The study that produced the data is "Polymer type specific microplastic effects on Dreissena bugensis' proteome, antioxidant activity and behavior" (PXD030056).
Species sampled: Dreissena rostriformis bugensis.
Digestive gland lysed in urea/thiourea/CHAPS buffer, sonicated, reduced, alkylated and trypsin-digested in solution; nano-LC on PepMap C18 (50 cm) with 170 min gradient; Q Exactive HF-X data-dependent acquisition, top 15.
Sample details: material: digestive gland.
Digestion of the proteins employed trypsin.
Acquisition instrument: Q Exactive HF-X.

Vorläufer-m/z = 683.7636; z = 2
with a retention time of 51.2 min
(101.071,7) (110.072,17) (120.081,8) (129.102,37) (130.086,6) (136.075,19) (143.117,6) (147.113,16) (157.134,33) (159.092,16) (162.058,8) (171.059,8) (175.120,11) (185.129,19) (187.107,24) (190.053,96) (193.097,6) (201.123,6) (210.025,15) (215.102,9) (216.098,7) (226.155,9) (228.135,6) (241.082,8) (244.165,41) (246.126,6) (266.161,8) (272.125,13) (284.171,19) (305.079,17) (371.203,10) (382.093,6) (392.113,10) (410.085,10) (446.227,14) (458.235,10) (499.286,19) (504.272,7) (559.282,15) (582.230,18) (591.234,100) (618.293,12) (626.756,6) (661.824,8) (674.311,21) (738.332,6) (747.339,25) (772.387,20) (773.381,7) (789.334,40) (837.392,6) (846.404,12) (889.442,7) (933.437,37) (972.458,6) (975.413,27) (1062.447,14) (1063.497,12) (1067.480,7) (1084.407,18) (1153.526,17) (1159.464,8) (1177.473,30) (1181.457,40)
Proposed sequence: [+42.0106]-M[+15.9949]DSWDDTSSHK (prob. 99%)
Modified residues: acetylation on the N-terminus and oxidation on M1
Formula: C55H79N15O24S
Calculated mass: 1365.5143 Da
Backbone bonds with an ion: 10 of 10
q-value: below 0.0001
Protein: Paramyosin (DPMN_112278, A0A9D4QQI0)
Position in protein: 1-11
Order not shown by the fragments: none
Fragment assignments:
m/z 110.07: H immonium
m/z 129.10: y1-H2O
m/z 130.09: y1-NH3
m/z 147.11: y1
m/z 159.09: W immonium
m/z 162.06: a1
m/z 190.05: b1
m/z 241.08: b2-CH4SO
m/z 266.16: y2-H2O
m/z 284.17: y2
m/z 305.08: b2
m/z 371.20: y3
m/z 392.11: b3
m/z 458.24: y4
m/z 559.28: y5
m/z 674.31: y6
m/z 789.33: y7
m/z 975.41: y8
m/z 1062.45: y9
m/z 1159.46: y10-H2O
m/z 1177.47: y10
Likely interfering peptide: DVGYSVENNNTR/2 at m/z 684.32, with y1 175.12, b2 215.10, b3 272.13, y5 618.29, y6 747.34, y7 846.40, y8 933.44, y10 1153.53